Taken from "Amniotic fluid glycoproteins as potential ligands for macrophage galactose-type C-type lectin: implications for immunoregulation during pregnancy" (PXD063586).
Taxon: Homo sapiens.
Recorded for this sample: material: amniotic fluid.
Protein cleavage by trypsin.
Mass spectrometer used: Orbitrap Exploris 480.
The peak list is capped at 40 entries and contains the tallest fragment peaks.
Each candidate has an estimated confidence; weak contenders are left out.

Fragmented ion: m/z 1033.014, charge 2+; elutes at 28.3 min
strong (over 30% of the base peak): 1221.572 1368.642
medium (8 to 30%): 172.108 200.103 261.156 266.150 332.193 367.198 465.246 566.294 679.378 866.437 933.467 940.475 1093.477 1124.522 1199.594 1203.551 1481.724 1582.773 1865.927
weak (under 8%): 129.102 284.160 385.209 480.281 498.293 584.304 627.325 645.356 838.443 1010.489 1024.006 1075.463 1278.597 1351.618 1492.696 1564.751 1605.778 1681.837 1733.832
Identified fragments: {"129.10": "y1-H2O", "172.11": "int. QA-CO", "200.10": "int. QA", "261.16": "y2", "332.19": "y3", "465.25": "b5-H2O", "566.29": "b6-H2O", "584.30": "b6", "679.38": "b7-H2O", "940.48": "y17²⁺", "1024.01": "precursor-H2O²⁺", "1124.52": "y10", "1221.57": "y11", "1351.62": "y12-NH3", "1368.64": "y12", "1481.72": "y13", "1492.70": "b14", "1564.75": "y14-H2O", "1582.77": "y14", "1605.78": "b15", "1681.84": "y15", "1733.83": "b16"}
ID: ANPTVTLFPPSSEELQANK and a sodium ion in place of a proton (+21.982 Da), position not fixed by the fragments
Probability: 0.90
Not ruled out: -